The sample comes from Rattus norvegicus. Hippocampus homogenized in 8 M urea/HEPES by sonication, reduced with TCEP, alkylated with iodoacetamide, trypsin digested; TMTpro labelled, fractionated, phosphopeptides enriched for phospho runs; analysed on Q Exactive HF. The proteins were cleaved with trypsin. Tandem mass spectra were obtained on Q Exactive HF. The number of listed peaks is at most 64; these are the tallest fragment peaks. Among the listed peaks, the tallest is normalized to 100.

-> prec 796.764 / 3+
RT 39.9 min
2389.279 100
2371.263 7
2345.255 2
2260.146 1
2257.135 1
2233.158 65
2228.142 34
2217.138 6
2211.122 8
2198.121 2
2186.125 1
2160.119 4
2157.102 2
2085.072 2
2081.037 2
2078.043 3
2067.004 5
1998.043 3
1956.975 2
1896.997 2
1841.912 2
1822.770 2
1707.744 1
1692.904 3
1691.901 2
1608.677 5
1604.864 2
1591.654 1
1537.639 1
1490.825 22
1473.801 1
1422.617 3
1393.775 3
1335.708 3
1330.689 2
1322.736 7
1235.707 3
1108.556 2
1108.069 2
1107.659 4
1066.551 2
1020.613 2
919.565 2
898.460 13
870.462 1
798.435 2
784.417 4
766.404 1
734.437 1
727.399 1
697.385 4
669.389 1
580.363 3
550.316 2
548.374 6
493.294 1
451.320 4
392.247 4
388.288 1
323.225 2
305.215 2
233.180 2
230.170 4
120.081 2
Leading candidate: [+304.2071]-STGFSNPASQSTSQRPK[+304.2071] (confidence 99%)
Monoisotopic mass: 2387.2690 Da | Cleavages seen: 13 of 16 | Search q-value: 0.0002 | Precursor neutral mass: 2387.270 Da
Interpreted peaks:
y1 451.320
y2 548.374
y5 919.565
y6 1020.613
y8 1235.707
y9 1322.736
y10 1393.775
y11 1490.825
y12 1604.864
y13 1691.901
b1 392.247
b2 493.294
b3 550.316
b4 697.385
b5 784.417
b6 898.460
b8 1066.551
y11-17 1473.801
b5-18 766.404
a4 669.389
a6 870.462
imm F 120.081
intact tag 305.215
y13 13C 1692.904